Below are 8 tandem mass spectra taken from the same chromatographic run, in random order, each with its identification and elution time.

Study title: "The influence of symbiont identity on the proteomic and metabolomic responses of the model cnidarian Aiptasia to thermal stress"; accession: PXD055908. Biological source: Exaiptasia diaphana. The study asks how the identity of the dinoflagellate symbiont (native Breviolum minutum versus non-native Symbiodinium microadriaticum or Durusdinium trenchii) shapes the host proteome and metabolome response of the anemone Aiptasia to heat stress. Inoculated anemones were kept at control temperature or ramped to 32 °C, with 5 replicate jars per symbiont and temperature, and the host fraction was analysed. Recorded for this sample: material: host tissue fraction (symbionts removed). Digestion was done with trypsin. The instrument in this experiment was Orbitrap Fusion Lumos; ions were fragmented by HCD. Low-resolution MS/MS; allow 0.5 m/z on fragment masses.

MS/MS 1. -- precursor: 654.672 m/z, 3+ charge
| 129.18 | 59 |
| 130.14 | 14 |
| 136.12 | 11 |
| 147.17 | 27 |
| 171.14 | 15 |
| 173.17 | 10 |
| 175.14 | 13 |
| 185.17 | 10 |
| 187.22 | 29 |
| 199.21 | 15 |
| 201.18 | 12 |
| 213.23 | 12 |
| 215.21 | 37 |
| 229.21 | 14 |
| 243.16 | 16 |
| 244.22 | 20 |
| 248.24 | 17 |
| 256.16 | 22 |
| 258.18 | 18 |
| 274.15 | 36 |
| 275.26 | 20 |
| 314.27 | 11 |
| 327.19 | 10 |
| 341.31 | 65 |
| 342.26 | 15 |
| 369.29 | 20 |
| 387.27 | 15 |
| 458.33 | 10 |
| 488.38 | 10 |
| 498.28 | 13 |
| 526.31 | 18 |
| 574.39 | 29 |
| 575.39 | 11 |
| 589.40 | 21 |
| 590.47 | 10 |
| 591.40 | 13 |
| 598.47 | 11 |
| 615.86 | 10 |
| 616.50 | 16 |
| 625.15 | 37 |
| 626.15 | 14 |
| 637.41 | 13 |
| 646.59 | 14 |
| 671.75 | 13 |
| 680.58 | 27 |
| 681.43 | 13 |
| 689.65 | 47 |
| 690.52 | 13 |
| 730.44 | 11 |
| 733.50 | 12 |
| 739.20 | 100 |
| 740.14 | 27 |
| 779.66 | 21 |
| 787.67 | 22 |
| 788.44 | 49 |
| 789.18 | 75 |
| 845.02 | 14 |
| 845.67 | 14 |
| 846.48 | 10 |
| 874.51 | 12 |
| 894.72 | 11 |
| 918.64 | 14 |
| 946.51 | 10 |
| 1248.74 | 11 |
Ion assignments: 147.17 [y1 +K], 733.50 [y6], 918.64 [y8 +GK], 574.39 [y10 2+ +ND], 1248.74 [y11 +T], 625.15 [y11 2+], 689.65 [y12 2+ +E], 739.20 [y13 2+ +V], 788.44 [y14 2+ +V], 526.31 [y14 3+], 173.17 [b2 +GD], 274.15 [b3 +T], 387.27 [b4 +L], 129.18 [y1-H2O], 258.18 [y2-NH3], 256.16 [b3-H2O], 369.29 [b4-H2O], 458.33 [y4-NH3 or a5]
Top hit: GDTLVVETNDGKEETVKK
Confidence in the match: very strong
Next best: none
RT (min): 18.5

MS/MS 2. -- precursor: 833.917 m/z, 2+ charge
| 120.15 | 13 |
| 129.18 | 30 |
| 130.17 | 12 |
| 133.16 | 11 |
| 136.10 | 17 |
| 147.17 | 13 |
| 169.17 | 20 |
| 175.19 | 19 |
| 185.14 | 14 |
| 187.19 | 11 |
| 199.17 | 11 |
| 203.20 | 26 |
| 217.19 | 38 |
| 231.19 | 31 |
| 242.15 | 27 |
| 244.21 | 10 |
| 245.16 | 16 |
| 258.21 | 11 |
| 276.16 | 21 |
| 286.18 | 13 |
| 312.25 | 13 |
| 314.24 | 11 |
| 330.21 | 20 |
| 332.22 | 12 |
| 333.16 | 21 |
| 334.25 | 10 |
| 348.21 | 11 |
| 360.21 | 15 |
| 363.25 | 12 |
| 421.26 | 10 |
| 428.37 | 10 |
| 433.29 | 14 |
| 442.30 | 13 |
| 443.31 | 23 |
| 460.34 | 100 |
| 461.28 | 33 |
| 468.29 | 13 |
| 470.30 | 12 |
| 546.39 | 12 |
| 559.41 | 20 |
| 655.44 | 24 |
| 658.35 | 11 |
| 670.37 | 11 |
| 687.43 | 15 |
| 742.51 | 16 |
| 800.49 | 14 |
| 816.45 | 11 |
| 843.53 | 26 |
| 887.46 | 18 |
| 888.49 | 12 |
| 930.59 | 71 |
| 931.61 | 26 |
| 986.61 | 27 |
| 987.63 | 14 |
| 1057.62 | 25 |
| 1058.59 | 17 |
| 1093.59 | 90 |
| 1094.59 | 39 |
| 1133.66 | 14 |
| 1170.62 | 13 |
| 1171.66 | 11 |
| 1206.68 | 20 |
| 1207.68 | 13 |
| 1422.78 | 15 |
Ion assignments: 175.19 [y1 +R], 421.26 [y3 +FV], 655.44 [y5 +PH], 742.51 [y6 +S], 843.53 [y7 +T], 930.59 [y8 +S], 1093.59 [y9 +Y], 1206.68 [y10 +L], 1422.78 [y12 +DT], 245.16 [b2 +LM], 360.21 [b3 +D], 443.31 [b4-H2O], 217.19 [a2], 332.22 [a3], 433.29 [a4], 546.39 [a5], 120.15 [F immonium], 136.10 [Y immonium], 931.61 [y8 13C], 1094.59 [y9 13C], 1207.68 [y10 13C]
Top hit: LMDTLYSTSPHFVR
Confidence in the match: very strong
Next best: none
RT (min): 45.3

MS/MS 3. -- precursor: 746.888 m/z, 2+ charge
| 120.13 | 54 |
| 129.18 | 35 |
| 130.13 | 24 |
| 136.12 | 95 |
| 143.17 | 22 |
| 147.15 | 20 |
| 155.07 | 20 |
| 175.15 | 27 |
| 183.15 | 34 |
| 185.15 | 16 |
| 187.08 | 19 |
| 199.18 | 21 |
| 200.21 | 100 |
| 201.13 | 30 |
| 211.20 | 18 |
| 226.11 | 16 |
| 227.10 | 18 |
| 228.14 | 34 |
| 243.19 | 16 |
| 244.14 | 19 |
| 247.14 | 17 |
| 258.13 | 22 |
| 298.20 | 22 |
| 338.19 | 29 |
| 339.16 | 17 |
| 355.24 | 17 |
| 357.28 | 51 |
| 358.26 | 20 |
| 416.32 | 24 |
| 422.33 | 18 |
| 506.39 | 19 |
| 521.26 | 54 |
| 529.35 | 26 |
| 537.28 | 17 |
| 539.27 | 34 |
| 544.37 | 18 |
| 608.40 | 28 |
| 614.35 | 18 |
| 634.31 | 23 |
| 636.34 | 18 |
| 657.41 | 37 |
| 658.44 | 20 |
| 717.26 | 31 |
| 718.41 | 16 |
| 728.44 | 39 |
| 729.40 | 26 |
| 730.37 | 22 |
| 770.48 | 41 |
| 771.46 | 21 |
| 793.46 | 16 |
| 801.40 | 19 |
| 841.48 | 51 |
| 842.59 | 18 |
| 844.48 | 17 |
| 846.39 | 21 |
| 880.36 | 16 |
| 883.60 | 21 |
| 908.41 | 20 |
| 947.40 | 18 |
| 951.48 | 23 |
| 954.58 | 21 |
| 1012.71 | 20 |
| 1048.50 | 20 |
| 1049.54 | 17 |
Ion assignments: 147.15 [y1 +K], 357.28 [y3 +PL], 614.35 [y5 +QE], 728.44 [y6 +N], 841.48 [y7 +L], 954.58 [y8 +L], 539.27 [b4], 129.18 [y1-H2O], 243.19 [y2-NH3], 258.13 [b2-NH3], 521.26 [b4-H2O], 634.31 [b5-H2O], 247.14 [a2], 136.12 [Y immonium], 842.59 [y7 13C]
Top hit: (pyro)-QYYTLLNQEPLK
Confidence in the match: strong
Next best: (pyro)-QYYTLLNQELPK (very weak)
Two adjacent residues could be the other way round.
RT (min): 65.8

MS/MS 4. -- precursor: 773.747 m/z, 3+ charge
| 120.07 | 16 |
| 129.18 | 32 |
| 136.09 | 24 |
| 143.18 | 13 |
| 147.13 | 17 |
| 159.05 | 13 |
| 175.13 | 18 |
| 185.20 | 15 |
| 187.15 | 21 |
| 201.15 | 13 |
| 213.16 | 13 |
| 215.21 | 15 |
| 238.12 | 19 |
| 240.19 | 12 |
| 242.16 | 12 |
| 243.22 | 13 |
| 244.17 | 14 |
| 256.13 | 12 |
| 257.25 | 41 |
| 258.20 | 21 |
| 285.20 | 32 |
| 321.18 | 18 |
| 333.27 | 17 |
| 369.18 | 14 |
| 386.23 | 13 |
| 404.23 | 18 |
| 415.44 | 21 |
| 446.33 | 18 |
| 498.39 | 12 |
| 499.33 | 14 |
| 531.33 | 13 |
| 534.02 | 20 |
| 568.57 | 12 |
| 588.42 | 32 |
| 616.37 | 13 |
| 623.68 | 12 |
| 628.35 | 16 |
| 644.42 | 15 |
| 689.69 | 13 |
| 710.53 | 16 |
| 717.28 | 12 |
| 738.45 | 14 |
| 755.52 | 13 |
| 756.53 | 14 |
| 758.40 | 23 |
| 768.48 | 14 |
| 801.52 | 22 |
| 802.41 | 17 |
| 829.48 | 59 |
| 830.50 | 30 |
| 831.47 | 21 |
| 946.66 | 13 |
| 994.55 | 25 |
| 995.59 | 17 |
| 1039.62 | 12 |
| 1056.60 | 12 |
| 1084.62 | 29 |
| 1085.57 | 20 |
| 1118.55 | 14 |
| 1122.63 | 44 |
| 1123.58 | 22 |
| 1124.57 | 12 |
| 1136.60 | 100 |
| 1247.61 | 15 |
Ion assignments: 147.13 [y1 +K], 333.27 [y3 +AD], 446.33 [y4 +I], 616.37 [y6 +AV], 831.47 [y8 +SQ], 994.55 [y9 +Y], 1122.63 [y11 +GA], 185.20 [b3 2+ +RIV], 644.42 [b6 +STS], 758.40 [b7 +N], 829.48 [b8 +A], 415.44 [b8 2+], 1084.62 [b11 +PSA], 244.17 [y2-H2O], 129.18 [a1], 242.16 [a2], 801.52 [a8], 136.09 [Y immonium], 830.50 [b8 13C], 1085.57 [b11 13C], 1123.58 [y11 13C]
Top hit: RIVSTSNAPSAIGAYSQAVIADK
Confidence in the match: very strong
Next best: none
RT (min): 47.2

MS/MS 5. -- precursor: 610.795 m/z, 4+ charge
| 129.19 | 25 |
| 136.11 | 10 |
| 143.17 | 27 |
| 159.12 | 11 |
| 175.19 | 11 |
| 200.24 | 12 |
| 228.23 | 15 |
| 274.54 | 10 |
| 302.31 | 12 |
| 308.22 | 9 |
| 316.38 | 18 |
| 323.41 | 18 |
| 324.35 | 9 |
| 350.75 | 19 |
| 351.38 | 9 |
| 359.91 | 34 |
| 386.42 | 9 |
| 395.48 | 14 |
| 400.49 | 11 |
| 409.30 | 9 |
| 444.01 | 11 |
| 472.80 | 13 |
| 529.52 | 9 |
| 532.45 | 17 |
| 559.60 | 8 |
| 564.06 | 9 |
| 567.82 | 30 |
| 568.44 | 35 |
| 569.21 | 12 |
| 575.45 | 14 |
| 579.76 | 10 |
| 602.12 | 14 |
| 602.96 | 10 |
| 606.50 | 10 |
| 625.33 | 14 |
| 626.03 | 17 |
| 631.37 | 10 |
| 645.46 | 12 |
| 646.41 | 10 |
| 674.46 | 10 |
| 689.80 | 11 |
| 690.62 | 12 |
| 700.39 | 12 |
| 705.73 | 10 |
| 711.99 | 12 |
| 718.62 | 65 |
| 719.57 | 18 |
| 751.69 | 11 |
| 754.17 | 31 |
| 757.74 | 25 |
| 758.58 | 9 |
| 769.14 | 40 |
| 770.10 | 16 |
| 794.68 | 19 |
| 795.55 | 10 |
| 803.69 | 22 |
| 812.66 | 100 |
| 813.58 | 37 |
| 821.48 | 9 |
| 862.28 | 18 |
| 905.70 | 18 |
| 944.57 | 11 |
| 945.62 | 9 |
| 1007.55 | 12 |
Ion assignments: 175.19 [y1 +R], 645.46 [y5], 323.41 [y5 2+], 625.33 [y11 2+], 718.62 [y13 2+ +GE], 769.14 [y14 2+ +T], 812.66 [y15 2+ +S], 862.28 [y16 2+ +V], 905.70 [y17 2+ +S], 308.22 [b3 +GIH], 631.37 [b6 +GEH], 316.38 [b6 2+], 359.91 [b7 2+ +S], 409.30 [b8 2+ +V], 700.39 [b7-H2O], 143.17 [a2], 689.80 [y12 2+ or b14 2+], 606.50 [p-H2O 4+]
Top hit: GIHGEHSVSTGEDAGVFDISNRR
Confidence in the match: very strong
Next best: none
RT (min): 29.2

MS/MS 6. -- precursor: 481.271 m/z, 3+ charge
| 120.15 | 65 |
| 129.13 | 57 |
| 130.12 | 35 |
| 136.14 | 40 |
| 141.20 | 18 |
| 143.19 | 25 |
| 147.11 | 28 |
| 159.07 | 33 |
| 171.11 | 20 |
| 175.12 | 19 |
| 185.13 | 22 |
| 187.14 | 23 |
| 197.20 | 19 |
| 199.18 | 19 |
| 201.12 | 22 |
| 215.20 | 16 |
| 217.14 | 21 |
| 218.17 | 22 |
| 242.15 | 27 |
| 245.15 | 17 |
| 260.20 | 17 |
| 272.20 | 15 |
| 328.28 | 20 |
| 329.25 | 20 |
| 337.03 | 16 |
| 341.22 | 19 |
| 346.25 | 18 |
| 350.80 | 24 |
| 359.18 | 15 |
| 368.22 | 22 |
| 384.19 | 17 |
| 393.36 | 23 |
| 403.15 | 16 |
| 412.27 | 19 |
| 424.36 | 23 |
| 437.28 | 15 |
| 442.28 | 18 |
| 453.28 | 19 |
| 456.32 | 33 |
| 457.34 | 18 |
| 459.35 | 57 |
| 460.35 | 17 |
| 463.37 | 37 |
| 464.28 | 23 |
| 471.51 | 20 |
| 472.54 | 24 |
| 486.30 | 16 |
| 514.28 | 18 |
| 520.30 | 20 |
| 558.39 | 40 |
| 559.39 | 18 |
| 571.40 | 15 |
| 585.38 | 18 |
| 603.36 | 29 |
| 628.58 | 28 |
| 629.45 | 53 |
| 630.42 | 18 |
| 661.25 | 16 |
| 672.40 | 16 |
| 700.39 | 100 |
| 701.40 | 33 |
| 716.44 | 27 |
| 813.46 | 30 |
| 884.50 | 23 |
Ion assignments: 147.11 [y1 +K], 218.17 [y2 +A], 346.25 [y3 +Q], 459.35 [y4 +L], 558.39 [y5 +V], 629.45 [y6 +A], 628.58 [y11 2+], 187.14 [b2 +DA], 456.32 [b4 +LR], 571.40 [b5 +D], 700.39 [b6 +E], 350.80 [b6 2+], 813.46 [b7 +I], 884.50 [b8 +A], 129.13 [y1-H2O], 201.12 [y2-NH3], 328.28 [y3-H2O], 442.28 [y4-NH3], 159.07 [a2], 272.20 [a3], 460.35 [y4 13C], 559.39 [y5 13C], 630.42 [y6 13C], 701.40 [b6 13C]
Top hit: DALRDEIAVLQAK
Confidence in the match: very strong
Next best: none
RT (min): 55.9

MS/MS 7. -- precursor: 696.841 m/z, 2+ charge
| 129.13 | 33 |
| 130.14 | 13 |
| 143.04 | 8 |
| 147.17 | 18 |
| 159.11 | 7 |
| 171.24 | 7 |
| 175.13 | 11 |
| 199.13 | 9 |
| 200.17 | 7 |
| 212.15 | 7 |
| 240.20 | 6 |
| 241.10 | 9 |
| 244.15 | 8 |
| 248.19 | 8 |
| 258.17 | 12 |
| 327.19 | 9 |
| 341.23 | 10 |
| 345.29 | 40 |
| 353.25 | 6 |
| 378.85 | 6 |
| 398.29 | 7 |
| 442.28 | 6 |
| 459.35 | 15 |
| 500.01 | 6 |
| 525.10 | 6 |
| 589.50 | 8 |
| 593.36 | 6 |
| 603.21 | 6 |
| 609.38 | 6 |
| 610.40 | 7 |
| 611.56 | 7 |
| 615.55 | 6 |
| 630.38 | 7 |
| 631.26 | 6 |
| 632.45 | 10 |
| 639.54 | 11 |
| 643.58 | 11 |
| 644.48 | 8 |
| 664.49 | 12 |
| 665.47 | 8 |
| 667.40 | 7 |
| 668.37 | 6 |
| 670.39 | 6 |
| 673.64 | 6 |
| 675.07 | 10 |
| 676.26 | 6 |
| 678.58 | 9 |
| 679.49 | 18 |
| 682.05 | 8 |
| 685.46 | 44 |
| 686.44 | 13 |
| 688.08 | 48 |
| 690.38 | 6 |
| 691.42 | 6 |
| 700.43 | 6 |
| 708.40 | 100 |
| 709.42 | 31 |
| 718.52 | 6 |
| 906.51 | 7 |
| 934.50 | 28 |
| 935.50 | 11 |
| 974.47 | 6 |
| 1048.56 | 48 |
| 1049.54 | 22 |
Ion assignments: 147.17 [y1 +K], 248.19 [y2 +T], 345.29 [y3 +P], 459.35 [y4 +N], 685.46 [y6 +PE], 258.17 [b2 +TR], 593.36 [b5 +YAT], 708.40 [b6 +D], 934.50 [b8 +PE], 1048.56 [b9 +N], 129.13 [y1-H2O], 327.19 [y3-H2O], 667.40 [y6-H2O], 240.20 [b2-H2O], 241.10 [b2-NH3], 690.38 [b6-H2O], 906.51 [a8], 688.08 [p-H2O 2+], 686.44 [y6 13C], 709.42 [b6 13C], 935.50 [b8 13C], 1049.54 [b9 13C]
Top hit: TRYATDPENPTK
Confidence in the match: very strong
Next best: none
RT (min): 14.0

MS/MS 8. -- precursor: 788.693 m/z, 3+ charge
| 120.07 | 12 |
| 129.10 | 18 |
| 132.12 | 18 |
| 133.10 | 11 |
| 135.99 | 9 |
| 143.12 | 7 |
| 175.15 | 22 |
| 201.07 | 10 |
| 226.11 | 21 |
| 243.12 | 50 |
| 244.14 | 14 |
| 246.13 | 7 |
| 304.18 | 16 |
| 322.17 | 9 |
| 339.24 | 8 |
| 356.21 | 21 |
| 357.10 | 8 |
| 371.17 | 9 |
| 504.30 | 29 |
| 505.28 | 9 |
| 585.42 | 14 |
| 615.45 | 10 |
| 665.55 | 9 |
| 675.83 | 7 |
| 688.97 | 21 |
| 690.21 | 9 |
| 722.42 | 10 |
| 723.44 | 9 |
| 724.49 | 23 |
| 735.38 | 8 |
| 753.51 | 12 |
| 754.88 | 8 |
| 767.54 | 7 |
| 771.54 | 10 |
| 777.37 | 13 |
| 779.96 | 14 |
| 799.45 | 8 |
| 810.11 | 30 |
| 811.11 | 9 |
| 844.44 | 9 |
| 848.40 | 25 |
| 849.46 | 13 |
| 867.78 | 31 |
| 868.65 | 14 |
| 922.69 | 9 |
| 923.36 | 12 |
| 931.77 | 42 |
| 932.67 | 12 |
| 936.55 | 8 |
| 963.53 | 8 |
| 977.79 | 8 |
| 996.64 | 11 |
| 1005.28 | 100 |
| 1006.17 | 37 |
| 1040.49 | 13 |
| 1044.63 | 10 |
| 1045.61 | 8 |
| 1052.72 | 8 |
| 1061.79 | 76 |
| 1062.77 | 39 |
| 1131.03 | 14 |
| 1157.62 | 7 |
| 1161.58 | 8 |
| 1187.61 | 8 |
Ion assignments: 175.15 [y1 +R], 304.18 [y2 +E], 504.30 [y4 +AE], 777.37 [y7 +SAD], 848.40 [y8 +A], 963.53 [y9 +D], 688.97 [y12 2+ +REQ], 753.51 [y13 2+ +E], 810.11 [y14 2+ +L], 867.78 [y15 2+ +D], 931.77 [y16 2+ +Q], 1005.28 [y17 2+ +F], 1061.79 [y18 2+ +L], 243.12 [b2 +NQ], 356.21 [b3 +L], 226.11 [b2-NH3], 339.24 [b3-NH3], 120.07 [F immonium], 505.28 [y4 13C], 849.46 [y8 13C]
Top hit: NQLFQDLEREQDASADAEER
Confidence in the match: very strong
Next best: none
RT (min): 47.2